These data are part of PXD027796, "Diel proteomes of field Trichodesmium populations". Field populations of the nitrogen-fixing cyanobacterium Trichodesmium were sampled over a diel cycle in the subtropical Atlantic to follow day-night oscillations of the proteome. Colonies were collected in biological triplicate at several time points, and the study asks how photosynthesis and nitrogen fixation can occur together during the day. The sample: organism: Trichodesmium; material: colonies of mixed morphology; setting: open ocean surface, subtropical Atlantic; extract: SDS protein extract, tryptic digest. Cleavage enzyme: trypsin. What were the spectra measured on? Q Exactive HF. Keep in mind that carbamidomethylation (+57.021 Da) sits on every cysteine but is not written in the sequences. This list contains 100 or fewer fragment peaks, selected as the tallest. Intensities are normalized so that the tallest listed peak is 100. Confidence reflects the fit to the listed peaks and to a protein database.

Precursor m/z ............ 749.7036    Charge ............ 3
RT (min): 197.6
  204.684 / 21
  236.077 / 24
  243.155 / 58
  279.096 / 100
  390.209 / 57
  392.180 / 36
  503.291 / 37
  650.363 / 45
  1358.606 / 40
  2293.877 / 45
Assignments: y(4) 390.209, y(5) 503.291, y(6) 650.363, b(2) 279.096, b(3) 392.180
Peptide: YDLISGLKDSFENDFIASGR [probable]
Mods: none
Elemental formula: C100H151N25O34
Theoretical neutral mass: 2246.0855 Da
Error: +1.5 ppm
Backbone bonds with an ion: 5 of 19
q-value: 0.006
Neutral mass: 2246.089 Da
Residues whose order the peaks leave open: Y1-D2, I4-D14, A17-R20